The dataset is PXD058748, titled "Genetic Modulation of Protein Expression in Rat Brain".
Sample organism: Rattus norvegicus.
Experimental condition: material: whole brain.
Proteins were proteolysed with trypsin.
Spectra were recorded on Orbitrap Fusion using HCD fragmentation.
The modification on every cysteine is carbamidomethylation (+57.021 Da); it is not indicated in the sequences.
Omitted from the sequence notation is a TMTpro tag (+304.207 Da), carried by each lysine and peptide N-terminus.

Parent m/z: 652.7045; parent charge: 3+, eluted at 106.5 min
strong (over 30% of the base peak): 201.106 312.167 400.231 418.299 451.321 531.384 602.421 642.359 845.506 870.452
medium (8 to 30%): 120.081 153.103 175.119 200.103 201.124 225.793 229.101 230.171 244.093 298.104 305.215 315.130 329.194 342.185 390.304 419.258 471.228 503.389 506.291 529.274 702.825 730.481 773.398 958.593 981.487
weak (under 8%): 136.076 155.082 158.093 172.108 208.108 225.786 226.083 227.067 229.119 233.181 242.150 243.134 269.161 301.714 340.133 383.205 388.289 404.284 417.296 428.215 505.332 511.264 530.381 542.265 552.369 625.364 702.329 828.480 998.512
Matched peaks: 175.119 y1 +R; 329.194 y3 +PG; 400.231 y4 +A; 529.274 y5 +E; 642.359 y6 +L; 773.398 y7 +M; 870.452 y8 +P; 998.512 y9 +Q; 418.299 b1 +L; 531.384 b2 +I; 602.421 b3 +A; 730.481 b4 +Q; 845.506 b5 +D; 958.593 b6 +L; 158.093 y1-NH3; 312.167 y3-NH3; 383.205 y4-NH3; 511.264 y5-H2O; 981.487 y9-NH3; 828.480 b5-NH3; 390.304 a1; 503.389 a2; 155.082 int(PG); 172.108 int(AQ-CO); 200.103 int(AQ); 201.106 int(PM-CO); 201.124 int(DL-CO); 229.101 int(PM); 229.119 int(DL); 242.150 int(LQ); 243.134 int(LE); 244.093 int(QD); 315.130 int(AQD); 342.185 int(PML); 428.215 int(IAQD); 471.228 int(PMLE); 542.265 int(PMLEA); 305.215 intact tag
Likeliest peptide: LIAQDLQPMLEAPGR
Certainty: almost certain, 99%
Modified residues: only the fixed ones
Molecular formula: C80[13C]7H147N21[15N]2O25S
Calculated mass: 1955.0835 Da
Share of listed intensity explained: 78%
Protein's organism: Rattus norvegicus